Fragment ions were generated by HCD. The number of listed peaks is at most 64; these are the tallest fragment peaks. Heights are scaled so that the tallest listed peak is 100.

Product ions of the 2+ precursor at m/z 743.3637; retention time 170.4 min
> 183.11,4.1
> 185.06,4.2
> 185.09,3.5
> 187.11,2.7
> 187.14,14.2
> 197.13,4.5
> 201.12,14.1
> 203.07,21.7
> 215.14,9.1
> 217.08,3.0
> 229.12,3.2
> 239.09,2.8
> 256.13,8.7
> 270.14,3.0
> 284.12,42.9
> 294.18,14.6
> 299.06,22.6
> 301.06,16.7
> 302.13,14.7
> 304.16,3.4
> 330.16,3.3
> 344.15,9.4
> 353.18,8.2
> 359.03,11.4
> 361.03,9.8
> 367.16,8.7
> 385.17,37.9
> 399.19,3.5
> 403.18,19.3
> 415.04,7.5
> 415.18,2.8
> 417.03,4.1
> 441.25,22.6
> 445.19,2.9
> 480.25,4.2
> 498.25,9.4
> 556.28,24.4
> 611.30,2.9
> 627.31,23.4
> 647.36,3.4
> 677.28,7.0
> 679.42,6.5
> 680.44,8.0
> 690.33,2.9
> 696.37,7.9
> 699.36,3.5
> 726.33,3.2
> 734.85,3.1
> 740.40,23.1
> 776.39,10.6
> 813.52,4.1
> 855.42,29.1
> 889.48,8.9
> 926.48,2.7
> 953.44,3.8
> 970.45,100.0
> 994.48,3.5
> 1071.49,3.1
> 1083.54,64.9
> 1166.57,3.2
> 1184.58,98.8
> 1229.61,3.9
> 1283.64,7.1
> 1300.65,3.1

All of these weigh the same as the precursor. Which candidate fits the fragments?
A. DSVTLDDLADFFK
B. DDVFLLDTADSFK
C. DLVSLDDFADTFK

A fits best. Number of matched b and y ions: 13 for A, 1 for B and 3 for C.

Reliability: 99%
Matched peaks: int(VT-18) 183.11 | b(2)-18 185.06 | int(SV) 187.11 | int(TL-28) 187.14 | int(TL-18) 197.13 | int(VT) 201.12 | b(2) 203.07 | int(TL) 215.14 | int(LD) 229.12 | b(3)-18 284.12 | y(2) 294.18 | b(3) 302.13 | int(TLD) 330.16 | int(LDD) 344.15 | b(4)-18 385.17 | b(4) 403.18 | y(3) 441.25 | int(TLDD) 445.19 | b(5)-18 498.25 | y(4) 556.28 | y(5) 627.31 | precursor-17^2+ 734.85 | y(6) 740.40 | y(7) 855.42 | y(8) 970.45 | y(9) 1083.54 | y(10)-18 1166.57 | y(10) 1184.58 | y(11) 1283.64